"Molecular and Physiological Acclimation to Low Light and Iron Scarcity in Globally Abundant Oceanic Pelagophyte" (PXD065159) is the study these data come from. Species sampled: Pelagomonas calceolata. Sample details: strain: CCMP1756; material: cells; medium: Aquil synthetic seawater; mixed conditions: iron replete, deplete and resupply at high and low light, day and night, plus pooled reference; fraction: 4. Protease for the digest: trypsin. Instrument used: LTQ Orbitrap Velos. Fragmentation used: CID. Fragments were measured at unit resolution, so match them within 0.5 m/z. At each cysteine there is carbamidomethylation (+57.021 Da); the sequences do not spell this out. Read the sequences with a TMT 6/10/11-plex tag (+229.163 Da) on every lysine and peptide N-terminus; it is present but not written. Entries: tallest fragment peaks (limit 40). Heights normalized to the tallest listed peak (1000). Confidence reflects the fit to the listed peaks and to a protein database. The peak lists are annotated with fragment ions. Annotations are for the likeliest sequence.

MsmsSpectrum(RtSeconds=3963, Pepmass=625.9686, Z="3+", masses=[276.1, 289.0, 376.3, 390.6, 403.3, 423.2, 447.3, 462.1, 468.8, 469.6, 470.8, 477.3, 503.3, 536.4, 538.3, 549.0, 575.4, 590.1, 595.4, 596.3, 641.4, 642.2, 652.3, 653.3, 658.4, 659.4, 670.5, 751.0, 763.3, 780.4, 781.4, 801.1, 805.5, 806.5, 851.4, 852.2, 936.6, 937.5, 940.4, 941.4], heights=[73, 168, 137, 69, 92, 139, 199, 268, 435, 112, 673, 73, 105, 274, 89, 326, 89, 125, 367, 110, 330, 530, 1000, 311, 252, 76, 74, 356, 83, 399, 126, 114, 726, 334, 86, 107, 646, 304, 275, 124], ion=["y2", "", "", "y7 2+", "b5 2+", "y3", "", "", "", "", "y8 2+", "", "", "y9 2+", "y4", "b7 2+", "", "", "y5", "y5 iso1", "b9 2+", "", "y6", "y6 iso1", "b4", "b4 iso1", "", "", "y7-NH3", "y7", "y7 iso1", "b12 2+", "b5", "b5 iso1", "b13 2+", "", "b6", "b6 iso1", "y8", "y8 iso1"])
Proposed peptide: VITDFMCQGGDFTR, almost certain, 99%
Elemental formula: C78[13C]4H127N20[15N]O25S2
Monoisotopic mass: 1874.8858 Da
Intensity explained: 73%
Backbone bonds with an ion: 10 of 13
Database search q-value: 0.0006